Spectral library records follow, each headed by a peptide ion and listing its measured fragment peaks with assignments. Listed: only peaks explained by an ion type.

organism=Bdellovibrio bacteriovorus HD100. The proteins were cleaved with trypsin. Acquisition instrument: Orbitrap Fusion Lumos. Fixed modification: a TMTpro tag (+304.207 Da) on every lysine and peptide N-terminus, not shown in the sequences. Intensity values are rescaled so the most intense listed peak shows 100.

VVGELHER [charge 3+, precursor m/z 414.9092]
110.07 15 Imm-H
175.12 19 y1
221.11 29 y3²⁺
251.15 5 int(LH)
267.11 5 int(HE)
277.66 9 y4²⁺
287.13 3 y2-NH3
304.16 23 y2
305.21 18 tag ion
333.17 5 y5-H2O²⁺
362.18 2 int(ELH-H2O)
370.69 7 y6²⁺
376.29 31 a1
380.19 3 int(ELH)
404.28 100 b1
424.19 9 y3-NH3
441.22 56 y3
503.35 16 b2
537.28 3 y4-NH3
554.30 35 y4
560.37 32 b3
661.42 9 a4
665.33 4 y5-H2O
683.35 10 y5
689.41 33 b4
722.36 5 y6-H2O
723.34 5 y6-NH3
740.37 47 y6
802.50 4 b5
822.41 2 y7-NH3
839.43 22 y7
Estimated probability: 99%